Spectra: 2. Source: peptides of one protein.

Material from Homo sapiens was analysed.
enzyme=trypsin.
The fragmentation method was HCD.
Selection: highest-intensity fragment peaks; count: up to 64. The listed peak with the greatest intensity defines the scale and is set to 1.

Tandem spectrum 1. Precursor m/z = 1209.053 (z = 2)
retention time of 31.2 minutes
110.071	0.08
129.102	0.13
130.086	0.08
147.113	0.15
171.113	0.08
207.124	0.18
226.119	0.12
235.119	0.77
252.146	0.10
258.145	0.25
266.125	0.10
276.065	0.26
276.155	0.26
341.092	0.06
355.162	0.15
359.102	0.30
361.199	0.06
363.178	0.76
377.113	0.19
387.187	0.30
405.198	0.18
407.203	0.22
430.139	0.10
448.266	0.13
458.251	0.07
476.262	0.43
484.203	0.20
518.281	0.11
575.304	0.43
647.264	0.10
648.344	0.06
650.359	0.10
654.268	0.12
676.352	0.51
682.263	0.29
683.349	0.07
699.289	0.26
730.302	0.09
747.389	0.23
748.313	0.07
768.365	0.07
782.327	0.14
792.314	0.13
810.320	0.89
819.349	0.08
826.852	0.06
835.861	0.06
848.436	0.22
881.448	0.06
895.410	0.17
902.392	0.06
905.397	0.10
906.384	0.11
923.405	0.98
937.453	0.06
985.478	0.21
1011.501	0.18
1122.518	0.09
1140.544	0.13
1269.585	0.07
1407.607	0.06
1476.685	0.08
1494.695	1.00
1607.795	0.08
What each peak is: 147.113 is y1 +K | 276.155 is y2 +E | 405.198 is y3 +E | 518.281 is y4 +L | 575.304 is y5 +G | 676.352 is y6 +T | 747.389 is y7 +A | 848.436 is y8 +T | 1011.501 is y9 +Y | 1140.544 is y10 +E | 1269.585 is y11 +E | 1494.695 is y13 +PQ | 1607.795 is y14 +I | 985.478 is y17++ +PHQ | 276.065 is b2 +C(cam)N(deam) | 377.113 is b3 +T | 682.263 is b6 +APH | 810.320 is b7 +Q | 923.405 is b8 +I | 835.861 is b14++ | 129.102 is y1-H2O | 130.086 is y1-NH3 | 258.145 is y2-H2O | 387.187 is y3-H2O | 1476.685 is y13-H2O | 359.102 is b3-H2O | 430.139 is b4-H2O | 792.314 is b7-H2O | 905.397 is b8-H2O | 906.384 is b8-NH3 | 826.852 is b14-H2O++ | 654.268 is a6 | 782.327 is a7 | 895.410 is a8 | 171.113 is int. GL | 207.124 is int. PH-CO | 226.119 is int. PQ | 235.119 is int. PH | 266.125 is int. HQ | 355.162 is int. PQE | 363.178 is int. PHQ | 407.203 is int. TAPH | 476.262 is int. PHQI | 484.203 is int. PQEE | 647.264 is int. PQEEY | 748.313 is int. PQEEYT | 110.071 is immonium H
Candidate: C(cam)N(deam)TAPHQIPQEEYTATGLEEK (0.99)

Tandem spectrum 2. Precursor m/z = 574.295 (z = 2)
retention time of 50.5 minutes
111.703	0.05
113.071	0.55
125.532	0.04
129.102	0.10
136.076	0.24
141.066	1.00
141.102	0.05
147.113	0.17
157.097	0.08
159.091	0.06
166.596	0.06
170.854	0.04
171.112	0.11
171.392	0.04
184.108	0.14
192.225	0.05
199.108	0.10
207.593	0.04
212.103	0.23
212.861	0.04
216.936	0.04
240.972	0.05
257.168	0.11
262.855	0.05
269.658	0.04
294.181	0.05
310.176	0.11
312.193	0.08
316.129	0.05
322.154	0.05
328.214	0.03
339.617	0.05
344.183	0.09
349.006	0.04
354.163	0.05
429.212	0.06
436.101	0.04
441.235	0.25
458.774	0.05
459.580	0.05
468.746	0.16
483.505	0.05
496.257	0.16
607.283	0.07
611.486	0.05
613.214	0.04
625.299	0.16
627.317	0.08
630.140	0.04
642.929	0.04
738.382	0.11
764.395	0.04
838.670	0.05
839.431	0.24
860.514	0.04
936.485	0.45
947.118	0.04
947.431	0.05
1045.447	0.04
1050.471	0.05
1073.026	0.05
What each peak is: 147.113 is y1 +K | 310.176 is y2 +Y | 496.257 is y3 +W | 625.299 is y4 +E | 738.382 is y5 +I | 839.431 is y6 +T | 936.485 is y7 +P | 468.746 is y7++ | 141.066 is b1 +(carb)-P | 212.103 is b2 +A | 129.102 is y1-H2O | 607.283 is y4-H2O | 113.071 is a1 | 184.108 is a2 | 171.112 is int. PT-CO | 199.108 is int. PT | 294.181 is int. PTI-H2O | 312.193 is int. PTI | 316.129 is int. EW | 344.183 is int. TIE | 429.212 is int. IEW | 441.235 is int. PTIE | 627.317 is int. PTIEW | 136.076 is immonium Y | 159.091 is immonium W
Candidate: (carb)-PAPTIEWYK (0.99)

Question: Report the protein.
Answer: Titin (TTN, Q8WZ42).